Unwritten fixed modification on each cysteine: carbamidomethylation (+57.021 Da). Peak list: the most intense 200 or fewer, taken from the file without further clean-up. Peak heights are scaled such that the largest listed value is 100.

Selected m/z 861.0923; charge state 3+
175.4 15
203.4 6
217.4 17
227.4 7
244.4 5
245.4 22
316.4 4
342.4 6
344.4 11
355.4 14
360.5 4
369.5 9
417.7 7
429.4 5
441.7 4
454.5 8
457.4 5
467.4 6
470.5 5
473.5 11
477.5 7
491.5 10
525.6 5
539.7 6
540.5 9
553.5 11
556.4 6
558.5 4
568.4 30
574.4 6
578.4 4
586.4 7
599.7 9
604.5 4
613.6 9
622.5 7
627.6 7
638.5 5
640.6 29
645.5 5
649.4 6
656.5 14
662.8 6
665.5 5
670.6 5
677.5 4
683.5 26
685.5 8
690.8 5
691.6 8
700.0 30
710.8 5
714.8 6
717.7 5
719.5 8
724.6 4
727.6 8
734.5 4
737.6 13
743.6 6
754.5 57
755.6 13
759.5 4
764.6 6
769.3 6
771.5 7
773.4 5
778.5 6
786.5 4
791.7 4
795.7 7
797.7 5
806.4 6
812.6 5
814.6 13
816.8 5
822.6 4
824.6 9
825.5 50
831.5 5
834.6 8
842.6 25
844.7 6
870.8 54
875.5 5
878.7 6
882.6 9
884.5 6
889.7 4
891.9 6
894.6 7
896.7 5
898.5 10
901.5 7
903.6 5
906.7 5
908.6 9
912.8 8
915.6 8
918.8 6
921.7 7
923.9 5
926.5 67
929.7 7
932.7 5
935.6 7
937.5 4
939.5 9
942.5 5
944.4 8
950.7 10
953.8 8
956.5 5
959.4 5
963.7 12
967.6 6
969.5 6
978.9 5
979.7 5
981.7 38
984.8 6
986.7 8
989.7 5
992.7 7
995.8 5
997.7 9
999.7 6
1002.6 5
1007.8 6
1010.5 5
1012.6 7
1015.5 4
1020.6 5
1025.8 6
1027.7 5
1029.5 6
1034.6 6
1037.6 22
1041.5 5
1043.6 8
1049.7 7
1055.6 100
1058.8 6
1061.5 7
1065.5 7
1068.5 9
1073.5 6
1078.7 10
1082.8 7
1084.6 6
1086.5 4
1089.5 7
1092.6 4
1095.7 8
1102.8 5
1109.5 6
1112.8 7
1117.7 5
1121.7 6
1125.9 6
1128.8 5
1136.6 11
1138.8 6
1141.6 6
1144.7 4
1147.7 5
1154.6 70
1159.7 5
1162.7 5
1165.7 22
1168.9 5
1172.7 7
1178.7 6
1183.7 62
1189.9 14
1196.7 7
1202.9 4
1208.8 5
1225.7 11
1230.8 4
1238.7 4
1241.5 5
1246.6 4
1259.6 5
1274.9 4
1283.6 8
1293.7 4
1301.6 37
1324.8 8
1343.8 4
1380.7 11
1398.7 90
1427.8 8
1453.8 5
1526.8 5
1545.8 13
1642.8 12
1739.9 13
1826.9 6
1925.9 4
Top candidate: AMPEKVVSPPFPFVETAADTYER (prob. 99%)
Chemical formula: C118H177N27O36S
Share of listed intensity explained: 43%
Backbone bonds with an ion: 14 of 22
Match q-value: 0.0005
Species: Pogona vitticeps
Precursor neutral mass: 2580.255 Da
Residues the ladder does not order: A1-V6, V7-S8, Y21-R23
Ion assignments:
m/z 467.4: y3
m/z 568.4: y4
m/z 683.5: y5
m/z 754.5: y6
m/z 825.5: y7
m/z 926.5: y8
m/z 1055.6: y9
m/z 1154.6: y10
m/z 1301.6: y11
m/z 1398.7: y12
m/z 700.0: y12^2+
m/z 1545.8: y13
m/z 1642.8: y14
m/z 1739.9: y15
m/z 870.8: y15^2+
m/z 963.7: y17^2+
m/z 656.5: b6
m/z 842.6: b8
m/z 939.5: b9
m/z 1183.7: b11
m/z 1427.8: b13
m/z 1526.8: b14
m/z 908.6: y8-H2O
m/z 1037.6: y9-H2O
m/z 1136.6: y10-H2O
m/z 638.5: b6-H2O
m/z 737.6: b7-H2O
m/z 824.6: b8-H2O
m/z 814.6: a8

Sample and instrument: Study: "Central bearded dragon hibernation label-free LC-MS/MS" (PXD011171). Sample from Pogona vitticeps. Protease for the digest: trypsin. Which instrument? Orbitrap Fusion Lumos. The fragment scans are low resolution (about ±0.5 m/z).